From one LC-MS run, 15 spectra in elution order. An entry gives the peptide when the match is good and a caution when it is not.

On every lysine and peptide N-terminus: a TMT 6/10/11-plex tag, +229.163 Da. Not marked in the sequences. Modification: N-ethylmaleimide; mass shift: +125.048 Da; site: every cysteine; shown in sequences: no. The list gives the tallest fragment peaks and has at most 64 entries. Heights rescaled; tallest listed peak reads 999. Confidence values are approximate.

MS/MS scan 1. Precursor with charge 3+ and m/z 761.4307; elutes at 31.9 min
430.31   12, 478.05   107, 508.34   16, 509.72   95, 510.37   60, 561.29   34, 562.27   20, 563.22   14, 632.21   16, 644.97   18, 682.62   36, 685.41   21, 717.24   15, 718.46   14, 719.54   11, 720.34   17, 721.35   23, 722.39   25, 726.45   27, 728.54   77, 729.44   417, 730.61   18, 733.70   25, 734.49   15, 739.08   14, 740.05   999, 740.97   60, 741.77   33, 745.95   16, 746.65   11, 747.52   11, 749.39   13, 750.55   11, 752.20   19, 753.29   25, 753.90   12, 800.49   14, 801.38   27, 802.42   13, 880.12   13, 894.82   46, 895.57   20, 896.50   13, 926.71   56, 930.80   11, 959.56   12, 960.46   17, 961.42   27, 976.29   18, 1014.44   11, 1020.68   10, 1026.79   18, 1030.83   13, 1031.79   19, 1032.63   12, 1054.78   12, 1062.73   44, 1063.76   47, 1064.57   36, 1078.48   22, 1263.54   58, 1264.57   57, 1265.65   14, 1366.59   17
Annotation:
509.72: y6^2
753.29: y10^2
926.71: y13^2
1263.54: b9
1264.57: b9 13C
Candidates, best first:
1. TVPLHLEEDIRPEM[Oxidation]K with an M+1 precursor: 0.35

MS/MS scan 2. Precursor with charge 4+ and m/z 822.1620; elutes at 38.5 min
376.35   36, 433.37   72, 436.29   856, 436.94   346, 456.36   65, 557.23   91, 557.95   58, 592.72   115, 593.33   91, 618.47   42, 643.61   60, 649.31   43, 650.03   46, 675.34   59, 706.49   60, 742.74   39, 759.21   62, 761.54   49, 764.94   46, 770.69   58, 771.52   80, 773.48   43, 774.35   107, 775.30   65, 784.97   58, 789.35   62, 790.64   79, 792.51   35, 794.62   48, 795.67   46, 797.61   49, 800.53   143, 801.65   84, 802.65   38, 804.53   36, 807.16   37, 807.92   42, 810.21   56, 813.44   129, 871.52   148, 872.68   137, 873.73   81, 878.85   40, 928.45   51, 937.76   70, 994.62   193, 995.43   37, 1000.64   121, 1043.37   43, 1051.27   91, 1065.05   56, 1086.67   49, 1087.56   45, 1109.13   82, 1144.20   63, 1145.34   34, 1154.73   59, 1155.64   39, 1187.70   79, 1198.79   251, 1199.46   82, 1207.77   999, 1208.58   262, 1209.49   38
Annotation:
376.35: y1
618.47: y3
871.52: y5
436.29: y5^2
994.62: y15^2
1051.27: y16^2
1086.67: y17^2
1144.20: y18^2
1187.70: y19^2
675.34: b4
557.23: b8^2
592.72: b9^2
878.85: b14^2
1000.64: b16^2
1065.05: b17^2
1207.77: b20^2
774.35: b5 or y4
Candidates, best first:
1. DAQMVHSN[Deamidated]ALNEDTQDELGDPRLEK with an M+1 precursor: 0.85
Elemental formula: C131[13C]8H224N36[15N]2O51S

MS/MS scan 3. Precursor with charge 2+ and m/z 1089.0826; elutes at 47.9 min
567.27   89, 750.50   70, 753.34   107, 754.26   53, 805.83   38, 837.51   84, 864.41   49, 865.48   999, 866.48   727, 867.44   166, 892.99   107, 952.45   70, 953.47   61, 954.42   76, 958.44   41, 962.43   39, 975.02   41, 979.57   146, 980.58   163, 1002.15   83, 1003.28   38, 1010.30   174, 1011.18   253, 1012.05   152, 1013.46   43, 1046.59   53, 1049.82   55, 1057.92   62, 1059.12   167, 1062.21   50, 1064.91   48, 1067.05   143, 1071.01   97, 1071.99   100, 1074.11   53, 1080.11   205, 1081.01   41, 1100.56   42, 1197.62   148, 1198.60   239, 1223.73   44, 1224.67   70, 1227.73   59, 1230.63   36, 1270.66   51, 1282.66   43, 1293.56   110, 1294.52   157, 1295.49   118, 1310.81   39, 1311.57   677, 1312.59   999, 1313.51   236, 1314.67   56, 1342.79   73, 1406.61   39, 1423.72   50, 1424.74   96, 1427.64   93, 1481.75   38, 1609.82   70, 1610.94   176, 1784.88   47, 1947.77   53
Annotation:
567.27: y5
753.34: y7
866.48: y8
1100.56: y10
1197.62: y11
1311.57: y12
750.50: b2
865.48: b3
979.57: b4
1223.73: b6
1310.81: b7
1423.72: b8
1609.82: b10
1294.52: y12-NH3
962.43: b4-NH3
837.51: a3
1282.66: a7
1293.56: y12-H2O or b7-NH3
754.26: y7 13C
867.44: y8 13C
1295.49: y12-NH3 13C
Candidates, best first:
1. YKDNPFSLGETFGSR with an M+1 precursor: 0.80
2. YKDN[Deamidated]PFSLGETFGSR: 0.20

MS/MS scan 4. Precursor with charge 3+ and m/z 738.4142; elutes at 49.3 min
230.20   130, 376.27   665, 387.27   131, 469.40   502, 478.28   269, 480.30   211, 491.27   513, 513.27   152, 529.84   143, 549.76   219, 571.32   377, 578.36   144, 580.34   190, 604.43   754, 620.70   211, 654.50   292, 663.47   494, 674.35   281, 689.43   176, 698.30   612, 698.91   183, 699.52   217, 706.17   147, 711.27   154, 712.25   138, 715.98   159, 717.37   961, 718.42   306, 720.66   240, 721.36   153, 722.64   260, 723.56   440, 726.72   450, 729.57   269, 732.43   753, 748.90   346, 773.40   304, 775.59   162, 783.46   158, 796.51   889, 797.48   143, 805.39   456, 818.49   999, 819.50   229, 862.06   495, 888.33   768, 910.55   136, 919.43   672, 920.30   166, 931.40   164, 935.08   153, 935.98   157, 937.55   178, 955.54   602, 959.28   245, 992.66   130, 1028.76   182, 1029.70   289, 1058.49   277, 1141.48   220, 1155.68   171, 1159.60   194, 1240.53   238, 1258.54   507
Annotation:
376.27: y1
491.27: y2
604.43: y3
717.37: y4
818.49: y5
955.54: y6
478.28: y6^2
1155.68: y8
578.36: y8^2
663.47: y10^2
721.36: y11^2
935.08: y15^2
230.20: b2^2
674.35: b4
773.40: b5
888.33: b6
1058.49: b8
529.84: b8^2
1159.60: b9
580.34: b9^2
1258.54: b10
698.30: b11^2
748.90: b12^2
805.39: b13^2
862.06: b14^2
919.43: b15^2
937.55: y6-H2O
654.50: y10-H2O^2
571.32: b9-H2O^2
689.43: b11-H2O^2
796.51: b13-H2O^2
910.55: b15-H2O^2
931.40: a7
732.43: prec-H2O^3
718.42: y4 13C
819.50: y5 13C
Candidates, best first:
1. DNSQVN[Deamidated]AVTVHTLLDK: 0.98
Elemental formula: C90[13C]8H163N23[15N]2O32

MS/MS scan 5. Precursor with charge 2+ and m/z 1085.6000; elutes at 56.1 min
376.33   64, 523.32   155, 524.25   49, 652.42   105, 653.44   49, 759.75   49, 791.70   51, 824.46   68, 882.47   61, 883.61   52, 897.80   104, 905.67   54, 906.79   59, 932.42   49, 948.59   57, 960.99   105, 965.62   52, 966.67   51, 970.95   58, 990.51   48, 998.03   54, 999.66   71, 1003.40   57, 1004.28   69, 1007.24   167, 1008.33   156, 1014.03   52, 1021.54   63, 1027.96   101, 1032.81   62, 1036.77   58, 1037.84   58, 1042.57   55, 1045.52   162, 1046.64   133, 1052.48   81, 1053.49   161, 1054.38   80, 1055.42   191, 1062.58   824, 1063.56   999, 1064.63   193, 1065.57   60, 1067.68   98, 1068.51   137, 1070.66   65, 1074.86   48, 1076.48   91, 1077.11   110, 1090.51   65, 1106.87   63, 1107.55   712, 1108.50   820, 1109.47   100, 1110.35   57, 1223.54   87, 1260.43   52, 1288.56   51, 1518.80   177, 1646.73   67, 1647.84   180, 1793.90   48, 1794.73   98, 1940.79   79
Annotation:
376.33: y1
523.32: y2
652.42: y3
882.47: y5
1107.55: y7
791.70: b5
1062.58: b7
1646.73: b12
1793.90: b13
897.80: b13^2
1090.51: y7-NH3
1045.52: b7-NH3
524.25: y2 13C
653.44: y3 13C
1046.64: b7-NH3 13C
Candidates, best first:
1. FGIIMRDPQTEEFK with an M+1 precursor: 0.45
2. FGIIMRDPQ[Deamidated]TEEFK: 0.35

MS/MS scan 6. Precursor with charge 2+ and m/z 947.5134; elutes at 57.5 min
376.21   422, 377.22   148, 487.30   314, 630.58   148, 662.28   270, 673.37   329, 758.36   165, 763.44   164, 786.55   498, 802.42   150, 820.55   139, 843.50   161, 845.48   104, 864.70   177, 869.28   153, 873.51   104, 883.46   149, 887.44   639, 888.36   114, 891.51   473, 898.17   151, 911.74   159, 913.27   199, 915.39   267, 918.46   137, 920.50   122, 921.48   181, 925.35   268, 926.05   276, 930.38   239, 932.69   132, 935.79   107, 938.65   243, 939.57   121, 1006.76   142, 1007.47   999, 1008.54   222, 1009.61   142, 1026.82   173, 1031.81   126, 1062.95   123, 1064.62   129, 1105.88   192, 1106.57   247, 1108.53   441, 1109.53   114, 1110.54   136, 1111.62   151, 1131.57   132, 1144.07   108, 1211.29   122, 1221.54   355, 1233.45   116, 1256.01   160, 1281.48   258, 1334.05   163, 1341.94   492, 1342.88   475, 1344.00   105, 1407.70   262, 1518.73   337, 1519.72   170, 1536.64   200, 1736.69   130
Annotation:
376.21: y1
662.28: y4
763.44: y5
1007.47: y7
1108.53: y8
1221.54: y9
1407.70: y10
487.30: b2
673.37: b3
786.55: b4
887.44: b5
1131.57: b7
1518.73: b11
758.36: a4
938.65: prec-H2O^2
377.22: y1 13C
888.36: b5 13C
1008.54: y7 13C
1109.53: y8 13C
1519.72: b11 13C
Candidates, best first:
1. Q[Deamidated]QWITPFTNGDK: 0.70
2. QQ[Deamidated]WITPFTNGDK: 0.25

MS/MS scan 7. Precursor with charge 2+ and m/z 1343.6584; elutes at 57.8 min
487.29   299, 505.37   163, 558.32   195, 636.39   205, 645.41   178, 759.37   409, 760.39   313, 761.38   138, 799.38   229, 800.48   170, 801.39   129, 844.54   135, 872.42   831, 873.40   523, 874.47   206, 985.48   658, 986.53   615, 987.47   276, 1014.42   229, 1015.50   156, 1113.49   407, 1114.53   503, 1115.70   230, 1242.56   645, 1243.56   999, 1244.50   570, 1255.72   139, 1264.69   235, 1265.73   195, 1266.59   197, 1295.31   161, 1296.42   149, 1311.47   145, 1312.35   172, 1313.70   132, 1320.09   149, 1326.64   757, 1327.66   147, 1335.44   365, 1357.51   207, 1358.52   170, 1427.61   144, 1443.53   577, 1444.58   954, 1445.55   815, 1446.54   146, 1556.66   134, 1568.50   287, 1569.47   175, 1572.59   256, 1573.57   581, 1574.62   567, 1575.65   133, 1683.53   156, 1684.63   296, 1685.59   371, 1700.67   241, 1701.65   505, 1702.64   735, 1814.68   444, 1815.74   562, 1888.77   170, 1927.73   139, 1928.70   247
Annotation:
505.37: y2
636.39: y3
799.38: y4
1243.56: y7
1357.51: y8
1444.58: y9
1573.57: y10
1701.65: y11
1814.68: y12
1927.73: y13
487.29: b2
558.32: b3
645.41: b4
759.37: b5
872.42: b6
985.48: b7
1113.49: b8
1242.56: b9
1443.53: b11
1427.61: y9-NH3
1556.66: y10-NH3
1684.63: y11-NH3
873.40: b6 13C
1244.50: y7 13C
1358.52: y8 13C
1445.55: y9 13C
1574.62: y10 13C
1685.59: y11-NH3 13C
1815.74: y12 13C
Candidates, best first:
1. QEASNLLQESNCSQ[Deamidated]YMEK: 0.65
2. QEASNLLQESN[Deamidated]CSQYMEK: 0.20

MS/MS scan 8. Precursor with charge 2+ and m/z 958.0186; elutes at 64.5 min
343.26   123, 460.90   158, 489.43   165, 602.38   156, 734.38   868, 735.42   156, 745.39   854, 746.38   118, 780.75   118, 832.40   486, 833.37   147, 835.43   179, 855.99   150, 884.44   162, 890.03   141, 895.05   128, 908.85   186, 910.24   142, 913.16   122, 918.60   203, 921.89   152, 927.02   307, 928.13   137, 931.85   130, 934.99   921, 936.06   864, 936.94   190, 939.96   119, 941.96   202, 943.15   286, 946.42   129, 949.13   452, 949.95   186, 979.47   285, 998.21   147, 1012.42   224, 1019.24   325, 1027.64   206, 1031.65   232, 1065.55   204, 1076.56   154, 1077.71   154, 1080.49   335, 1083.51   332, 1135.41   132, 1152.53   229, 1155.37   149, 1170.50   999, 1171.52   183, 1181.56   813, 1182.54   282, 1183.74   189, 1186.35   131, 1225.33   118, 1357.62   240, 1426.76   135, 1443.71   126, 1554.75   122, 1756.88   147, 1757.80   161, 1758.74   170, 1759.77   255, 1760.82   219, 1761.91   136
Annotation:
745.39: y5
832.40: y6
979.47: y7
1080.49: y8
1181.56: y9
1443.71: y11
343.26: b1
734.38: b4
835.43: b5
1083.51: b7
1170.50: b8
1065.55: b7-H2O
1152.53: b8-H2O
949.13: prec-H2O^2
735.42: b4 13C
746.38: y5 13C
833.37: y6 13C
1171.52: b8 13C
1182.54: y9 13C
Candidates, best first:
1. LT[Formyl]FDTTFSPNTGK: 0.90
Elemental formula: C81[13C]8H137N17[15N]2O27

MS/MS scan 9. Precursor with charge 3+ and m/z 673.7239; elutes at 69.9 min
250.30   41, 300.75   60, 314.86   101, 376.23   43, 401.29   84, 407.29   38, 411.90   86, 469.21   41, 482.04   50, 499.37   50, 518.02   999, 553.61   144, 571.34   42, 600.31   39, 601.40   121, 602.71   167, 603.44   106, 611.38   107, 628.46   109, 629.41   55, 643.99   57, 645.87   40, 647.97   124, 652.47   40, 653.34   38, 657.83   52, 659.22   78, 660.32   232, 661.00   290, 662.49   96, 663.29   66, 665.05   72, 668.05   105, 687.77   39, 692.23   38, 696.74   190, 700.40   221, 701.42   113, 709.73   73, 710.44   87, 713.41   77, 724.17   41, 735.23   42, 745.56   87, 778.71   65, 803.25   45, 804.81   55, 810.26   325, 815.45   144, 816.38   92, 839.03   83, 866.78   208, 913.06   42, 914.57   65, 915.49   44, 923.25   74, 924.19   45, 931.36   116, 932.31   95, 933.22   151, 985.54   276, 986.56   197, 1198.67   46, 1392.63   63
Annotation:
401.29: y3
601.40: y5
700.40: y6
815.45: y7
914.57: y8
985.54: y9
647.97: y12^2
696.74: y13^2
839.03: y15^2
499.37: b2
250.30: b2^2
628.46: b3
314.86: b3^2
411.90: b5^2
518.02: b7^2
602.71: b9^2
660.32: b10^2
745.56: b12^2
810.26: b13^2
866.78: b14^2
923.25: b15^2
611.38: b3-NH3
600.31: a3
553.61: b8^2 or y15-H2O^3
668.05: prec-H2O^3
629.41: b3 13C
701.42: y6 13C
816.38: y7 13C
915.49: y8 13C
986.56: y9 13C
Candidates, best first:
1. LREPPPDAVDVAELLR: 0.99
Elemental formula: C87[13C]4H152N23[15N]O27
Specificity: one end was not made by the enzyme

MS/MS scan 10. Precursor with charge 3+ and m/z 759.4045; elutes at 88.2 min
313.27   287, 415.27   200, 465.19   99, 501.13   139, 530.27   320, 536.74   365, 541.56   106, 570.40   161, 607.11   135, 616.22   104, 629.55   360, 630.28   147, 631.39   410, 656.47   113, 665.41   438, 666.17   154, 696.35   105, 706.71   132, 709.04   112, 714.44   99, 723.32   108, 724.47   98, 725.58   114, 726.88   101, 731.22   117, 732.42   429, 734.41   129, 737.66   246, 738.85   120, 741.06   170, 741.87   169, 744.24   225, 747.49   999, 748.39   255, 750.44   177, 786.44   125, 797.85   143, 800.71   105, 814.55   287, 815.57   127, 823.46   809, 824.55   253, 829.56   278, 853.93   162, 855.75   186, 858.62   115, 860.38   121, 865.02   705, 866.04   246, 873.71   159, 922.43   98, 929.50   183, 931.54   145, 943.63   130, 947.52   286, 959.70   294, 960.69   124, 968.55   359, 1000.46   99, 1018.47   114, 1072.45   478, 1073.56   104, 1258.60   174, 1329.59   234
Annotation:
530.27: y3
631.39: y4
732.42: y5
860.38: y6
947.52: y7
1018.47: y8
829.56: b6
943.63: b7
1072.45: b8
536.74: b8^2
1258.60: b9
1329.59: b10
665.41: b10^2
709.04: b11^2
823.46: b13^2
922.43: b15^2
714.44: y5-H2O
929.50: y7-H2O
656.47: b10-H2O^2
814.55: b13-H2O^2
865.02: b14-H2O^2
415.27: y2-H2O or b6^2
629.55: b4 or b9^2
1073.56: b8 13C
Candidates, best first:
1. SALQSINEWASQTTD[Dehydrated]GK: 0.70
2. SALQSINEWASQTT[Dehydrated]DGK: 0.15

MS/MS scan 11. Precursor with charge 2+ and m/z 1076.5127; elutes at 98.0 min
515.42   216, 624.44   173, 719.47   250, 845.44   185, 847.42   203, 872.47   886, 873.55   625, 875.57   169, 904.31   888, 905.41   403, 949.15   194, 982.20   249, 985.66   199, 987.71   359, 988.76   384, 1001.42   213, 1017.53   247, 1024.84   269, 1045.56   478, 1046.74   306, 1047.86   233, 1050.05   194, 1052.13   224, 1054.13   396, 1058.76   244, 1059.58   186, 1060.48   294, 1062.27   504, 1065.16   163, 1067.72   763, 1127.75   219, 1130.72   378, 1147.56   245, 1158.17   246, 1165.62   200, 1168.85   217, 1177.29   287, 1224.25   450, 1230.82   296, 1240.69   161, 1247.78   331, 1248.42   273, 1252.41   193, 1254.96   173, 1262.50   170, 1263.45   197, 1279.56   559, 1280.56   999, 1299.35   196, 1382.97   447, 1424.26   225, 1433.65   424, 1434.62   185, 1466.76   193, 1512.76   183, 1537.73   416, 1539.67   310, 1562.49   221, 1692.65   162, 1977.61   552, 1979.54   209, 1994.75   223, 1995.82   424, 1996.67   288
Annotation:
872.47: y7
987.71: y8
1247.78: y10
624.44: y10^2
1433.65: y12
904.31: b6
1017.53: b7
1279.56: b9
1147.56: b8-NH3
1262.50: b9-NH3
873.55: y7 13C
905.41: b6 13C
1434.62: y12 13C
Candidates, best first:
1. DMNQGELFDCALLGDR with an M+1 precursor: 0.60
2. DMNQ[Deamidated]GELFDCALLGDR: 0.05
3. DMN[Deamidated]QGELFDCALLGDR: 0.05

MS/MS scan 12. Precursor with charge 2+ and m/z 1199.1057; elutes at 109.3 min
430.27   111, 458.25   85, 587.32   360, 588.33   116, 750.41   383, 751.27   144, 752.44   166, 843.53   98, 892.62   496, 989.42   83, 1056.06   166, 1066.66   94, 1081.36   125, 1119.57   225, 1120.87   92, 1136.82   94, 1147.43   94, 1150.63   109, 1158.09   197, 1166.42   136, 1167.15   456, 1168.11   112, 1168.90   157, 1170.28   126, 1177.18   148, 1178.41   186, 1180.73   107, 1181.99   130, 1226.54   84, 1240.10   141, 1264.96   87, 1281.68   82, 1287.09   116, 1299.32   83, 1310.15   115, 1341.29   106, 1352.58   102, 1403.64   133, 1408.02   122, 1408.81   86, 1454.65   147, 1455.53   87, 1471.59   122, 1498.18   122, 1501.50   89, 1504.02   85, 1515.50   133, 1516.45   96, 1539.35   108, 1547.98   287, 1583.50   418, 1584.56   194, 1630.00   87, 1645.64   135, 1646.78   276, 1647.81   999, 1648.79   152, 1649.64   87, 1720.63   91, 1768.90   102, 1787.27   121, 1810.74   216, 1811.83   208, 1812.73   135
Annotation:
752.44: y6
1180.73: y10
1647.81: y14
1810.74: y15
458.25: b1
587.32: b2
750.41: b3
989.42: b6
1403.64: b9
1645.64: b11
430.27: a1
588.33: b2 13C
751.27: b3 13C
1648.79: y14 13C
1811.83: y15 13C
Candidates, best first:
1. CEYPAACN[Deamidated]ALETLLIHR: 0.55

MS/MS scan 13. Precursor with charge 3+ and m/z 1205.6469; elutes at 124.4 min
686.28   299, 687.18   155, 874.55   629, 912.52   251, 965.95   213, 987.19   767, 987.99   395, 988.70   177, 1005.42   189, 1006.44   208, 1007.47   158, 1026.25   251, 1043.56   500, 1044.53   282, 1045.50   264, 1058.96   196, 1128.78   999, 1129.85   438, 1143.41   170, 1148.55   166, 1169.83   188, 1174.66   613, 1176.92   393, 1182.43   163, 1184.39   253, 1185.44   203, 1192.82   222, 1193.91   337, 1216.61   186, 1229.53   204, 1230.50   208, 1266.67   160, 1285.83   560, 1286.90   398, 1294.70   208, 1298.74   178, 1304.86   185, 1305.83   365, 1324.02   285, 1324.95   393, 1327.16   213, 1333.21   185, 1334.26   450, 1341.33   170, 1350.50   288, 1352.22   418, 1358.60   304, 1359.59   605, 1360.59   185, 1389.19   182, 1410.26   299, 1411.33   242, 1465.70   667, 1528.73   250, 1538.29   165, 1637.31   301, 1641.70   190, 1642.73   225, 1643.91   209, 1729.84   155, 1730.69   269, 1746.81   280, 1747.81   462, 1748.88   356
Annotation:
1005.42: y8
1746.81: y16
987.19: y18^2
1128.78: y21^2
686.28: b4
912.52: b6
1043.56: b7
1229.53: b8
1358.60: b9
1641.70: b12
687.18: b4 13C
1642.73: b12 13C
Candidates, best first:
1. INNDLLMWEPADLLPTSSAAARPPGSSGFK with an M+1 precursor: 0.30

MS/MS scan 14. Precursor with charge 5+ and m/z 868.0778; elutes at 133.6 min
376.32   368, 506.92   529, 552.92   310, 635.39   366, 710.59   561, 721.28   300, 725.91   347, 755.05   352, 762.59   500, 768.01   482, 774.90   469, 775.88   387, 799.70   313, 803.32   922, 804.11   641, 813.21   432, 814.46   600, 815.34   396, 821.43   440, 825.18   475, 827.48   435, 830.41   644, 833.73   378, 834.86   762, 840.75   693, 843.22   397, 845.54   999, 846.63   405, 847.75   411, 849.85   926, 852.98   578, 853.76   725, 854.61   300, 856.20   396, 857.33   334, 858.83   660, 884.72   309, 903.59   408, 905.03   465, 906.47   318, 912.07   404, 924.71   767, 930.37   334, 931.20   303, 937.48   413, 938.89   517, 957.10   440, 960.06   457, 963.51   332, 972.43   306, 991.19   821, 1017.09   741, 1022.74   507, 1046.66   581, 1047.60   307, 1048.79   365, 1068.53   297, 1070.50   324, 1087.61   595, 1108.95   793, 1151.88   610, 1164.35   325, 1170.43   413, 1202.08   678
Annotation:
376.32: y1
827.48: b7
843.22: b15^2
1151.88: b18^2
Candidates, best first:
1. AAALATVNAWAEQTGMKEWLEGEDLSEELKK with an M+1 precursor: 0.98
Elemental formula: C182[13C]16H316N42[15N]4O59S

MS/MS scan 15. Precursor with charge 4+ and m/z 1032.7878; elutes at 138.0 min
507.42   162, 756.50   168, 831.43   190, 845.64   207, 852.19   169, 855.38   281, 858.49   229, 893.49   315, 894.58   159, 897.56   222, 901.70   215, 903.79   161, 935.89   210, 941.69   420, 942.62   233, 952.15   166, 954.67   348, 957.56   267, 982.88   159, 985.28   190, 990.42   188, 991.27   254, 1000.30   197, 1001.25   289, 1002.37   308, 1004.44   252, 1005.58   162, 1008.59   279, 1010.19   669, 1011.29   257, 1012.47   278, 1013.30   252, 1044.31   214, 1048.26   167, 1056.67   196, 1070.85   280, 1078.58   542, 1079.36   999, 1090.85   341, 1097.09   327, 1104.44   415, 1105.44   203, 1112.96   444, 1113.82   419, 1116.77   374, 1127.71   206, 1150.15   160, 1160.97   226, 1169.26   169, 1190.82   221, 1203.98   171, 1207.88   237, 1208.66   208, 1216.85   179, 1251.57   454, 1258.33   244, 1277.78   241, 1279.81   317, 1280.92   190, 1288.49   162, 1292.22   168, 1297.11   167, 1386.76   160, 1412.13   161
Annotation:
941.69: y9
1104.44: y10
1288.49: y12
952.15: y18^2
1008.59: y19^2
1279.81: y24^2
1070.85: b8
1105.44: y10 13C
Candidates, best first:
1. ALTQVLSQANTGGVQSTLLLNNEGSLLAYSGYGDTDAR with an M+1 precursor: 0.80

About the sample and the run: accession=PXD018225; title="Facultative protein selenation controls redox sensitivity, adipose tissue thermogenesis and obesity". Sampled organism(s): Mus musculus. Cleaved with trypsin. Run on LTQ Orbitrap Velos, fragmented with CID. Low-resolution MS/MS; allow 0.5 m/z on fragment masses.